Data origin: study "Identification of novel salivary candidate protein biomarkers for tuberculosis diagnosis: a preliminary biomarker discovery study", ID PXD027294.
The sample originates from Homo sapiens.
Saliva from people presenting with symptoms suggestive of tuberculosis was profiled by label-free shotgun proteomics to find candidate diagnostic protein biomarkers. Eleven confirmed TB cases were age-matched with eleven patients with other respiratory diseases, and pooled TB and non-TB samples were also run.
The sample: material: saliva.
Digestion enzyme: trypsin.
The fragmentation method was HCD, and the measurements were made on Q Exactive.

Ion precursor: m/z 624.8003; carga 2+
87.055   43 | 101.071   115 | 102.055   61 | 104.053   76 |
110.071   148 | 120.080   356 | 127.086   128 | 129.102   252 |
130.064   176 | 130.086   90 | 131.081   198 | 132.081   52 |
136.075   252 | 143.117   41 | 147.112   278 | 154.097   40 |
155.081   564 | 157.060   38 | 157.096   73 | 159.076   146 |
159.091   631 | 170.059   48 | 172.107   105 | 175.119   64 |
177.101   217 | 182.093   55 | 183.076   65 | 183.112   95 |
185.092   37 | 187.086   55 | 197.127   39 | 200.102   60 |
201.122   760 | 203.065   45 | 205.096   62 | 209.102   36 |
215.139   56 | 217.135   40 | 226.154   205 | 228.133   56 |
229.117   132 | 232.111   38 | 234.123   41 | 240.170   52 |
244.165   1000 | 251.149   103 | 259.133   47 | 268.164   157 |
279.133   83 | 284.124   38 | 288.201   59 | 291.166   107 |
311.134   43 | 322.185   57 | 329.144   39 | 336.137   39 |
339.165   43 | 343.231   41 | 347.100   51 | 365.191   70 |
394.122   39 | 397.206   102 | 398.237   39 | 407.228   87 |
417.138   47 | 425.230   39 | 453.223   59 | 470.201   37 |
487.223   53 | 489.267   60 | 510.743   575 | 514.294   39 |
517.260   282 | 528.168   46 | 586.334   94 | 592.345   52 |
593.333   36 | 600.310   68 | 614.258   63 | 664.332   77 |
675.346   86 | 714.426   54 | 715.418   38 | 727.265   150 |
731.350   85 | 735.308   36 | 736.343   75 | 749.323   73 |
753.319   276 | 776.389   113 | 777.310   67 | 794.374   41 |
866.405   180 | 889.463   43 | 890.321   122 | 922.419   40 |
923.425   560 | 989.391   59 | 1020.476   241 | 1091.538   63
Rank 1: DLPGLEGC[Carbamidomethyl]YPK 99%
Formula: C55H85N13O18S; Calculated monoisotopic mass: 1247.5856 Da; Mass error: +0.3 ppm; From protein: Mucin-5B (MUC5B, Q9HC84); Termini: one end was not made by the enzyme; Residues the ladder does not order: D1-L2, E6-C8
Labelled peaks: 244.17 is y2 | 201.12 is a2 | 510.74 is y9^2 | 923.43 is y8 | 147.11 is y1 | 753.32 is y6 | 136.08 is Imm-Y | 129.10 is y1-18 | 1020.48 is y9 | 226.15 is y2-18 | 866.41 is y7 | 268.16 is internal-LPG | 229.12 is b2 | 397.21 is internal-PGLE | 130.09 is y1-17 | 407.23 is y3 | 664.33 is b7-18 | 614.26 is internal-PGLEGC[Carbamidomethyl] | 102.06 is Imm-E | 347.10 is internal-EGC[Carbamidomethyl] | 735.31 is y6-18